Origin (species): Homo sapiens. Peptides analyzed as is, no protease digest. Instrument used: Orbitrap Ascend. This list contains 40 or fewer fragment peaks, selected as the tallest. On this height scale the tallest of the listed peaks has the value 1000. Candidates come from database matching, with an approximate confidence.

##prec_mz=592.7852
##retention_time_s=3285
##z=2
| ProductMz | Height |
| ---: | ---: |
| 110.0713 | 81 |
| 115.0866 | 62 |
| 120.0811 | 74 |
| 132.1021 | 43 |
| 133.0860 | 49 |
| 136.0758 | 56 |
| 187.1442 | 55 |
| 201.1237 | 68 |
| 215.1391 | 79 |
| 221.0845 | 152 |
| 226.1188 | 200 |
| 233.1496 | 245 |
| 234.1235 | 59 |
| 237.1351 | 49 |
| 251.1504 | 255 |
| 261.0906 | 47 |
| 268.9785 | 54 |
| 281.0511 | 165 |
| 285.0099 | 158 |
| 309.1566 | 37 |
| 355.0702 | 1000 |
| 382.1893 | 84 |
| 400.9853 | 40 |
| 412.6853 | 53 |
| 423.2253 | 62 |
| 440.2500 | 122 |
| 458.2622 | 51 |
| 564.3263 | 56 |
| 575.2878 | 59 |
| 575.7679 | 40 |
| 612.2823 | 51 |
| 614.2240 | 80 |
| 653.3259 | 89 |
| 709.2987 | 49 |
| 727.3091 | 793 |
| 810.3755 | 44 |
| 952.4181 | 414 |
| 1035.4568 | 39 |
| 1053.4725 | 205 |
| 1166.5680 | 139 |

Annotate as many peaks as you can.
- 110.0713: imm H
- 132.1021: y1
- 215.1391: y2-18
- 226.1188: internal PQ
- 233.1496: y2
- 251.1504: b2
- 261.0906: internal ME
- 382.1893: b3
- 412.6853: b7^2
- 440.2500: y4-18
- 458.2622: y4
- 612.2823: b5
- 709.2987: b6-18
- 727.3091: b6
- 952.4181: b8
- 1035.4568: b9-18
- 1053.4725: b9

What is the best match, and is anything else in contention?
IHMETDPQTI (confidence 99%)

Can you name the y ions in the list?
y1, y2 and y4.

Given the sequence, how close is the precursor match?
The error is +1.3 ppm relative to the theoretical m/z of 592.7844.

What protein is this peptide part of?
Integrator complex subunit 1 (INTS1, Q8N201), residues 1054 to 1063.

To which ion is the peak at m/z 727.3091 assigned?
m/z 727.3091 is due to b6, that is, the first 6 residues (IHMETD), charge 1+.